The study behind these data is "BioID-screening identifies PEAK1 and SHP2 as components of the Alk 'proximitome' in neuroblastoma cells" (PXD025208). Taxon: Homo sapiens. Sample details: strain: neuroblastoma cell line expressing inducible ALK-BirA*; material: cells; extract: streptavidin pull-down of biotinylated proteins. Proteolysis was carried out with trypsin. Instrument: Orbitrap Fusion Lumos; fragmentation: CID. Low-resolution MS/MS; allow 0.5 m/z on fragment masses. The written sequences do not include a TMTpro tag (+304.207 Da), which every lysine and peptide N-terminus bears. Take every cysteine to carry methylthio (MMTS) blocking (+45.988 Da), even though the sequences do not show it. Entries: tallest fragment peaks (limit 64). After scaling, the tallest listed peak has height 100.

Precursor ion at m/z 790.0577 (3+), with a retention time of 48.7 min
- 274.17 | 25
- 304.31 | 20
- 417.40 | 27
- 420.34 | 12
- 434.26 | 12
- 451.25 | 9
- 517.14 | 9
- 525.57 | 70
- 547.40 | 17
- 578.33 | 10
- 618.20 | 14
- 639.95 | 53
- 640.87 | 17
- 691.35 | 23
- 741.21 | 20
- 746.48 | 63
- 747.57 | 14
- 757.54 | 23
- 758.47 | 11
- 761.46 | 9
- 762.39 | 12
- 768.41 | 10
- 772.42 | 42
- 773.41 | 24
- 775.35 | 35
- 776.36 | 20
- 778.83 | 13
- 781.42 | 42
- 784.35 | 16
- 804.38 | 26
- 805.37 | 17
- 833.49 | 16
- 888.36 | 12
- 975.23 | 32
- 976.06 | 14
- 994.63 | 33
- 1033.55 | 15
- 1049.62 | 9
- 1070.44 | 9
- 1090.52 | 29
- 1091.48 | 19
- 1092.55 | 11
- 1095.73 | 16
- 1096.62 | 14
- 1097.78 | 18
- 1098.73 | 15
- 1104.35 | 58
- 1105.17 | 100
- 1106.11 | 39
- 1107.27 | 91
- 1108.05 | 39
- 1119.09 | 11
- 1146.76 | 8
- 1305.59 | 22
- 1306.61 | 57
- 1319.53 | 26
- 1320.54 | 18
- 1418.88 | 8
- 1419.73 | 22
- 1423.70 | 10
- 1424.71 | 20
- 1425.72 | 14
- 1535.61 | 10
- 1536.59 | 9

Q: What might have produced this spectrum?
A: {"DSAYFSDNDSEPEKR": "very high, 99%"}

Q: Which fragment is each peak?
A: [(304.31, "y2 2+"), (417.40, "y4 2+"), (420.34, "b1"), (525.57, "y6 2+"), (578.33, "b3"), (639.95, "y8 2+"), (741.21, "b4 or y10 2+"), (768.41, "b11 2+"), (784.35, "p-H2O 3+"), (833.49, "y4"), (888.36, "b5"), (975.23, "y14 2+"), (1049.62, "y6"), (1090.52, "b7"), (1091.48, "b7 iso1"), (1097.78, "b14 2+"), (1319.53, "b9"), (1320.54, "b9 iso1"), (1535.61, "b11"), (1536.59, "b11 iso1")]

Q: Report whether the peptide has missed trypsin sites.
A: 1 in total, after K14.

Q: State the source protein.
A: Serine/threonine-protein kinase LMTK2 (LMTK2, Q8IWU2), residues 1102 to 1116.

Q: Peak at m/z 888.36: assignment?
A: m/z 888.36 is assigned as b5, that is, the first 5 residues (DSAYF), charge 1+.

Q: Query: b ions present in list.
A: b1, b3, b5, b7, b9, b11 and b14.